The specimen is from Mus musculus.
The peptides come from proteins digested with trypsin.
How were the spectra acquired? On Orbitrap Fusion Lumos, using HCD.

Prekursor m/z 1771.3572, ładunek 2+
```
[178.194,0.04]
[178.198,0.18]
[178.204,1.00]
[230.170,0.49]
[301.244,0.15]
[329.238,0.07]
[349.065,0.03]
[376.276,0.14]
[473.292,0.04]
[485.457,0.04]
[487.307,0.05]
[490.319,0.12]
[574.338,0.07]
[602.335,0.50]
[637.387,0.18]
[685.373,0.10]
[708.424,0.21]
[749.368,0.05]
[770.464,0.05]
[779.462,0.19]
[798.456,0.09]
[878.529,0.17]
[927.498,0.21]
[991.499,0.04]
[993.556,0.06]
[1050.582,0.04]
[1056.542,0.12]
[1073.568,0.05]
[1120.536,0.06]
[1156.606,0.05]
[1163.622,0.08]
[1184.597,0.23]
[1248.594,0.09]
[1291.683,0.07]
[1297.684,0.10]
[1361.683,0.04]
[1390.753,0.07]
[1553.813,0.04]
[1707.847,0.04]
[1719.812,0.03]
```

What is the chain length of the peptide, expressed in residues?
The peptide is 27 residues long.

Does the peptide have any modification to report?
Yes. Modification(s): a TMT 6/10/11-plex tag on the N-terminus, oxidation on M5, oxidation on M20 and a TMT 6/10/11-plex tag on K27.

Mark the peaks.
376.276 y1 +K[TMT6plex], 490.319 y2 +N, 637.387 y3 +F, 708.424 y4 +A, 779.462 y5 +A, 878.529 y6 +V, 993.556 y7 +D, 329.238 b1 +[TMT6plex]-V, 487.307 b3 +GT, 602.335 b4 +D, 749.368 b5 +M[Oxidation], 991.499 b7 +LE, 1120.536 b8 +E, 1248.594 b9 +Q, 1361.683 b10 +I, 473.292 y2-NH3, 1163.622 y9-CH4SO, 1291.683 y10-CH4SO, 1390.753 y11-CH4SO, 1553.813 y12-CH4SO, 685.373 b5-CH4SO, 798.456 b6-CH4SO, 927.498 b7-CH4SO, 1056.542 b8-CH4SO, 1184.597 b9-CH4SO, 1297.684 b10-CH4SO, 301.244 a1, 574.338 a4, 230.170 whole tag

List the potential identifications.
[TMT6plex]-VGTDM[Oxidation]LEEQITAFEDYVQSM[Oxidation]DVAAFNK[TMT6plex] (almost certain)